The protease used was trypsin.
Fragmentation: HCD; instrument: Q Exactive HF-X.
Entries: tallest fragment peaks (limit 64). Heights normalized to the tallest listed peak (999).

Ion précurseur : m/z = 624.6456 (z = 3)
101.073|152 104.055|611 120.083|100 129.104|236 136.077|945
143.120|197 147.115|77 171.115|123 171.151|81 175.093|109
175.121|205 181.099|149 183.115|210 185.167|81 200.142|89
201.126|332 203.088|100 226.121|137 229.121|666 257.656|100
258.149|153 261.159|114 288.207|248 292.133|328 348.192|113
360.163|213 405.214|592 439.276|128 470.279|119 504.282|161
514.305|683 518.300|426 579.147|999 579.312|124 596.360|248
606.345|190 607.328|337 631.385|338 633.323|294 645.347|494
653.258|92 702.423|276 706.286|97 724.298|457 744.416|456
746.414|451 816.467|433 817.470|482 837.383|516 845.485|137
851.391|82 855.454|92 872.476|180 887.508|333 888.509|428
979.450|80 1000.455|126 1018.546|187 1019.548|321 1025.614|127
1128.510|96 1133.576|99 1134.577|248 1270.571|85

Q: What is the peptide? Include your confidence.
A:
1. EAEHDAAIYQVMPELR - confident, 99%

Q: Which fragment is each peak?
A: 175.121 (y1) | 288.207 (y2) | 514.305 (y4) | 257.656 (y4²⁺) | 645.347 (y5) | 744.416 (y6) | 872.476 (y7) | 653.258 (b6) | 724.298 (b7) | 837.383 (b8) | 1000.455 (b9) | 1128.510 (b10) | 855.454 (y7-NH3) | 706.286 (b7-H2O) | 101.073 (imm. Q) | 104.055 (imm. M) | 136.077 (imm. Y)
Probably co-isolated: LDMANALLGSNK, 2+, precursor 623.84. Ions: 147.115 (y1) | 229.121 (b2) | 261.159 (y2) | 348.192 (y3) | 360.163 (b3) | 405.214 (y4) | 518.300 (y5) | 631.385 (y6) | 702.423 (y7) | 816.467 (y8) | 887.508 (y9) | 1018.546 (y10) | 1133.576 (y11)